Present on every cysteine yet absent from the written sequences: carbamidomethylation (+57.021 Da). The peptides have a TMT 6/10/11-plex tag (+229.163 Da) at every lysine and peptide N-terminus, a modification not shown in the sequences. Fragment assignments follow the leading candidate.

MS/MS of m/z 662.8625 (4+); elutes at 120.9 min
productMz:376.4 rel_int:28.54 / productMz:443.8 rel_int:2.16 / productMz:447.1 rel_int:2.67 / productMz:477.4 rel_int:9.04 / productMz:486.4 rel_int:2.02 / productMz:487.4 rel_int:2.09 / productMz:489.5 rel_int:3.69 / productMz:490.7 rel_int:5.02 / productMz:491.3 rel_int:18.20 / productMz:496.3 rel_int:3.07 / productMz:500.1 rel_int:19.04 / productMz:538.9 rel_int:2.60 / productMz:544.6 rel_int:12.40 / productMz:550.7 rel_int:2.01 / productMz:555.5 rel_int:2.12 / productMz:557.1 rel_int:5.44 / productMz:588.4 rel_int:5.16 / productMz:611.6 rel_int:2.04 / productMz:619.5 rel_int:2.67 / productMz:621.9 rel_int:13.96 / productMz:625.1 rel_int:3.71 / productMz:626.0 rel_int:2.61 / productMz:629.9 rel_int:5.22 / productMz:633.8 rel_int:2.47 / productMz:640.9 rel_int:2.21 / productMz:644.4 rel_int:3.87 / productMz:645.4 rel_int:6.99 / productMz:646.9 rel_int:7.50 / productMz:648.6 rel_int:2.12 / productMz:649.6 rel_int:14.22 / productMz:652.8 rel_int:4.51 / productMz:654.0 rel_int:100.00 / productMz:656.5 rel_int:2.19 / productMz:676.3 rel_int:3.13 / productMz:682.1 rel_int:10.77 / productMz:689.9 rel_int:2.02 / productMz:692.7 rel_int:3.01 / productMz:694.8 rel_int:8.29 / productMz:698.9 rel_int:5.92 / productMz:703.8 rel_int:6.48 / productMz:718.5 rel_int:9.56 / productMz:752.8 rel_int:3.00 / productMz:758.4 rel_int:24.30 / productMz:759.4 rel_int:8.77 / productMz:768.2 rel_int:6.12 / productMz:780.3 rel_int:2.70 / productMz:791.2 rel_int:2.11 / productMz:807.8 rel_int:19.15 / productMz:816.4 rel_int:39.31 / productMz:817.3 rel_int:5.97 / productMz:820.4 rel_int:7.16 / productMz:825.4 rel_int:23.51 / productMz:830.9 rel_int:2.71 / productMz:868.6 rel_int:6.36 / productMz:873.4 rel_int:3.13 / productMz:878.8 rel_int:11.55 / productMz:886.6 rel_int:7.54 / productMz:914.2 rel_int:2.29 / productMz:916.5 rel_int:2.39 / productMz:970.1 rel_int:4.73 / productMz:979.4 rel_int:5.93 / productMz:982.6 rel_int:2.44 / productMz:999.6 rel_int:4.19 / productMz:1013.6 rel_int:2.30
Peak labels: y1 = 376.4 | y2 = 477.4 | y13++ = 825.4 | b3 = 555.5 | b6 = 886.6 | b7 = 999.6 | b9++ = 621.9 | y13-H2O++ = 816.4 | b6-H2O = 868.6
Potential peptides: {"LIVDESINEDNSVVSLSQTK": 0.99}
Chemical formula: C108[13C]8H196N26[15N]2O41; Precursor error: -4.3 ppm; Precursor neutral mass: 2647.421 Da

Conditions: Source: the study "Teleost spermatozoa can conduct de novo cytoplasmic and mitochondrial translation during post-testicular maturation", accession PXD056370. Origin (species): Sparus aurata. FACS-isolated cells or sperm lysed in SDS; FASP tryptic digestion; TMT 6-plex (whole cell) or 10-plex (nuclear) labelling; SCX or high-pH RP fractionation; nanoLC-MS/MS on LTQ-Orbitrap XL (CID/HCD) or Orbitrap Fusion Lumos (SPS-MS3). Enzymatic digestion was performed using trypsin. Fragmentation by CID. Fragments were measured at unit resolution, so match them within 0.5 m/z.